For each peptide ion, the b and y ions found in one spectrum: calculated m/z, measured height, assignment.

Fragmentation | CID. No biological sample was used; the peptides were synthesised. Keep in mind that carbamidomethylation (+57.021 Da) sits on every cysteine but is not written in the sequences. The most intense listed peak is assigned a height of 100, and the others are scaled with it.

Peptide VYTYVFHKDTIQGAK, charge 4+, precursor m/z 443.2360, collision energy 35
138.089 1 y3 2+
147.113 1 y1
202.119 1 y4 2+
218.150 1 y2
258.661 1 y5 2+
263.139 8 b2
275.171 2 y3
309.184 1 y6 2+
333.186 1 y9 3+
346.852 1 b8 3+
364.187 2 b3
382.208 1 y10 3+
385.194 1 b9 3+
403.230 4 y4
415.231 1 y11 3+
418.877 1 b10 3+
430.745 2 y8 2+
455.727 1 b7 2+
456.571 2 b11 3+
499.258 4 b12 3+
499.275 4 y9 2+
503.268 100 y13 3+
516.314 1 y5
518.265 1 b13 3+
519.774 1 b8 2+
527.250 1 b4
541.944 2 b14 3+
572.809 3 y10 2+
577.287 1 b9 2+
617.362 1 y6
622.343 11 y11 2+
626.318 1 b5
627.811 1 b10 2+
684.353 1 b11 2+
703.875 5 y12 2+
732.389 1 y7
748.383 1 b12 2+
754.399 1 y13 2+
773.387 1 b6
812.412 1 b14 2+
860.484 1 y8

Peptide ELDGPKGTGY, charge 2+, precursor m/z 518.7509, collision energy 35
182.081 93 y1
239.103 30 y2
243.134 7 b2
263.137 28 y5 2+
340.150 16 y3
340.174 16 y7 2+
358.161 2 b3
397.172 32 y4
397.688 32 y8 2+
415.182 2 b4
428.214 100 b9 2+
454.230 24 y9 2+
512.235 1 b5
525.267 16 y5
622.320 20 y6
640.330 1 b6
679.341 26 y7
697.352 6 b7
794.368 50 y8
798.399 7 b8
855.421 87 b9
907.452 6 y9

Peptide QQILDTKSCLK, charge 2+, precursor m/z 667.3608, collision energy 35
257.124 11 b2
260.197 3 y2
318.181 1 y5 2+
368.705 5 y6 2+
370.208 14 b3
414.235 1 b7 2+
420.228 6 y3
426.218 1 y7 2+
457.751 2 b8 2+
482.760 8 y8 2+
483.293 12 b4
507.260 39 y4
537.766 6 b9 2+
539.302 25 y9 2+
594.308 40 b10 2+
598.320 12 b5
603.332 17 y10 2+
635.354 70 y5
699.367 4 b6
736.402 100 y6
827.462 8 b7
851.429 57 y7
914.494 1 b8
964.513 67 y8
1074.525 1 b9
1077.597 52 y9
1187.609 11 b10
1205.656 3 y10

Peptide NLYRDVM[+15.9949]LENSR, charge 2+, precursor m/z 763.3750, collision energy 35
228.134 3 b2
262.151 11 y2
376.194 51 y3
381.201 1 b6 2+
383.182 1 y6 2+
391.198 9 b3
454.718 4 b7 2+
490.229 2 y8 2+
505.237 12 y4
547.299 18 b4
568.280 7 y9 2+
575.782 3 b9 2+
618.321 30 y5
632.803 5 b10 2+
649.812 9 y10 2+
662.326 100 b5
676.319 7 b11 2+
706.354 14 y11 2+
765.356 1 y6
864.424 63 y7
908.429 19 b7
979.451 32 y8
1021.514 18 b8
1135.552 2 y9
1150.556 63 b9
1264.599 10 b10
1298.616 1 y10
1351.631 14 b11

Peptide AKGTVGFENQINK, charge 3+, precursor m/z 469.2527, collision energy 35
147.113 14 y1
179.608 1 b4 2+
187.624 1 y3 2+
200.139 9 b2
229.142 1 b5 2+
251.653 3 y4 2+
257.161 1 b3
261.156 46 y2
308.674 25 y5 2+
331.187 28 b7 2+
358.208 4 b4
373.196 25 y6 2+
374.240 60 y3
395.708 54 b8 2+
446.730 23 y7 2+
452.730 29 b9 2+
457.277 100 b5
475.241 1 y8 2+
502.298 47 y4
514.298 25 b6
516.759 52 b10 2+
524.775 7 y9 2+
573.301 49 b11 2+
575.299 2 y10 2+
603.809 15 y11 2+
616.341 79 y5
630.323 93 b12 2+
661.367 28 b7
667.857 2 y12 2+
745.384 34 y6
790.409 15 b8
892.452 2 y7
904.452 5 b9
949.474 1 y8
1032.511 1 b10
1048.542 1 y9
1145.595 1 b11

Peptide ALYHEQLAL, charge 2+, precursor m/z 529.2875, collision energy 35
185.128 2 b2
203.139 10 y2
243.129 1 b4 2+
316.223 2 y3
348.192 1 b3
371.680 1 b6 2+
428.222 12 b7 2+
437.227 1 y7 2+
444.282 1 y4
463.740 100 b8 2+
485.251 4 b4
573.324 1 y5
614.293 1 b5
710.383 1 y6
742.352 8 b6
855.436 28 b7
873.446 3 y7
926.473 35 b8
986.531 1 y8

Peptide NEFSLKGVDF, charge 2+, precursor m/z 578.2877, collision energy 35
166.086 6 y1
244.093 33 b2
281.113 49 y2
283.153 1 y5 2+
360.190 1 b6 2+
380.182 1 y3
383.211 1 y7 2+
391.161 36 b3
437.203 9 y4
438.235 3 b8 2+
456.745 3 y8 2+
478.193 9 b4
495.748 42 b9 2+
521.266 3 y9 2+
565.298 19 y5
591.277 6 b5
678.382 16 y6
719.372 8 b6
765.414 55 y7
776.394 3 b7
875.462 74 b8
912.483 100 y8
990.489 32 b9
1041.525 1 y9

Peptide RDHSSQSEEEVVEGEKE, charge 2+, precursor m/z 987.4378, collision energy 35
276.155 1 y2
405.198 1 y3
409.194 10 b3
462.219 35 y4
464.199 3 b8 2+
496.226 5 b4
524.246 2 y9 2+
528.721 9 b9 2+
583.258 4 b5
591.262 22 y5
593.242 36 b10 2+
632.283 2 y11 2+
642.776 53 b11 2+
690.330 46 y6
692.310 24 b12 2+
696.312 3 y12 2+
711.317 30 b6
756.832 35 b13 2+
783.344 3 y14 2+
785.342 15 b14 2+
789.399 21 y7
798.349 9 b7
849.864 54 b15 2+
851.874 1 y15 2+
909.387 5 y16 2+
913.911 50 b16 2+
918.441 20 y8
927.391 53 b8
1047.484 22 y9
1056.434 35 b9
1176.527 3 y10
1185.477 48 b10
1263.559 10 y11
1284.545 77 b11
1383.614 100 b12
1391.617 2 y12
1478.649 4 y13
1512.656 78 b13
1565.681 7 y14
1569.678 15 b14
1698.720 50 b15
1702.740 37 y15

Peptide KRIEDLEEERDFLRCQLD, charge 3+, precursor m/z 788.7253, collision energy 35
247.129 1 y2
285.203 3 b2
346.163 2 y5 2+
375.187 3 y3
378.224 8 b6 2+
398.287 3 b3
476.239 3 y7 2+
507.267 2 b8 2+
527.330 10 b4
535.218 3 y4
611.803 18 y9 2+
642.357 49 b5
676.325 53 y10 2+
691.319 8 y5
707.352 48 b11 2+
740.846 30 y11 2+
755.441 10 b6
780.886 22 b12 2+
804.403 6 y6
805.367 4 y12 2+
837.428 10 b13 2+
861.909 100 y13 2+
884.484 13 b7
915.479 11 b14 2+
919.423 15 y14 2+
951.472 27 y7
983.944 5 y15 2+
1013.526 30 b8
1040.486 28 y16 2+
1059.523 1 b16 2+
1066.499 12 y8
1116.066 6 b17 2+
1118.537 6 y17 2+
1142.569 9 b9
1222.600 1 y9
1298.670 3 b10
1351.642 2 y10
1413.697 1 b11